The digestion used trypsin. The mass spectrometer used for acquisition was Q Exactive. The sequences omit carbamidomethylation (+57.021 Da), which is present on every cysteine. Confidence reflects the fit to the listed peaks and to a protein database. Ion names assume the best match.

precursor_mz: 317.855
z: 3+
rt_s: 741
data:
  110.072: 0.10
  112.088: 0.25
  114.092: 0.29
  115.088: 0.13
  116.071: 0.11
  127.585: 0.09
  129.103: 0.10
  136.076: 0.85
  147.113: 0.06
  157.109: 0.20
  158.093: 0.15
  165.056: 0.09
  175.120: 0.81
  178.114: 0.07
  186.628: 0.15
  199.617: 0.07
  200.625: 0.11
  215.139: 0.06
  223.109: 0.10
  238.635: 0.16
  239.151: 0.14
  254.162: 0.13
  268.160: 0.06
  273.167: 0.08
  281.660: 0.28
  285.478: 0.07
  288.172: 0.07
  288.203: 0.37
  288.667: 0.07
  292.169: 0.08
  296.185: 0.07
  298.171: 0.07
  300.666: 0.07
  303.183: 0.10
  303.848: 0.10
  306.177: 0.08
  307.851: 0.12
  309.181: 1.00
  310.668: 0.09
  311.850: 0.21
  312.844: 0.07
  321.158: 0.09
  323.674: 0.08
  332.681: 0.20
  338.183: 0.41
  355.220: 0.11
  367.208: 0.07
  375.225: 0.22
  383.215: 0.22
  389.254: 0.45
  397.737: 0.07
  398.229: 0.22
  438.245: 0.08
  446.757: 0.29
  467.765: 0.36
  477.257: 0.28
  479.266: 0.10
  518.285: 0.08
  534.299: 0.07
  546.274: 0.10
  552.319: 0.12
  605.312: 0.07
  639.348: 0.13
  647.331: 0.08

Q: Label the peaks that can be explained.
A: 112.088 (imm R-17), 136.076 (imm Y), 157.109 (b2^2), 158.093 (y1-17), 175.120 (y1), 200.625 (b3^2), 288.203 (y2), 296.185 (b2-17), 311.850 (parent-18^3), 323.674 (b5-18^2), 332.681 (b5^2), 383.215 (b3-17), 389.254 (y3), 398.229 (y6^2), 552.319 (y4), 639.348 (y5), 647.331 (b5-17)

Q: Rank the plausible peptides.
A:
1. RRSYTIR (almost certain, 99%)

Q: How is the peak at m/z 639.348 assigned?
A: m/z 639.348 is labelled y5, which refers to the last 5 residues (SYTIR), charge 1+.

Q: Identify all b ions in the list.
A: b2, b3 and b5.

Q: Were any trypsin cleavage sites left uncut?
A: Missed sites: 2, after R1 and R2.